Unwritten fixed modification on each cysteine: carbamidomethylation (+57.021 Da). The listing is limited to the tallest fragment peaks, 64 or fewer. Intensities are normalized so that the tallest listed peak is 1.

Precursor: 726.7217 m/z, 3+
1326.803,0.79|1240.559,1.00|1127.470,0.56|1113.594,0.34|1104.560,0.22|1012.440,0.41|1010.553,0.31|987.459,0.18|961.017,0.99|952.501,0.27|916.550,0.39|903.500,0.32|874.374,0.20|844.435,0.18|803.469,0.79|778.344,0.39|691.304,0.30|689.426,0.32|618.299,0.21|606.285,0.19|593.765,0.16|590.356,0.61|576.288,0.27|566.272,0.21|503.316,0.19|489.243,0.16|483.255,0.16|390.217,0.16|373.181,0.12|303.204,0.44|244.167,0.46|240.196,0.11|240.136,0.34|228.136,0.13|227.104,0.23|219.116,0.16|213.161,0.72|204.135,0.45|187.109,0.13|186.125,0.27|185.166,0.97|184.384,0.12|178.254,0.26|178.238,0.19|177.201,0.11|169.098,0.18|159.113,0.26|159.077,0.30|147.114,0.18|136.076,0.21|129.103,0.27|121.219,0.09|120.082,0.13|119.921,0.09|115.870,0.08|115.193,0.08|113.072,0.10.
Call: ASVDNNNHPLSIINVSSIVGK
Certainty: 99%
Modifications: none
Elemental formula: C93H156N28O32
Mass error: -0.4 ppm
Backbone bonds with an ion: 12 of 20
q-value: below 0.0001
Order not fixed by the main ion series: A1-S2, N5-H8, P9-I12, S17-I18
Fragment annotation: {"y18^2": 961.017, "int IV-28": 185.166, "y13": 1326.803, "y8": 803.469, "int IV": 213.161, "y6": 590.356, "y2": 204.135, "y3": 303.204, "y9": 916.550, "b3-18": 240.136, "y17^2": 903.500, "y7": 689.426, "y19^2": 1010.553, "b2": 159.077, "y1-18": 129.103, "y2-18": 186.125, "y18-17^2": 952.501, "b11-18^2": 566.272, "y5": 503.316, "y1": 147.114, "int IN": 228.136, "y2-17": 187.109}

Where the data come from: The sample under study is from Caenorhabditis elegans. enzyme=trypsin. For these measurements the instrument was Orbitrap Fusion Lumos and fragmentation was done by HCD.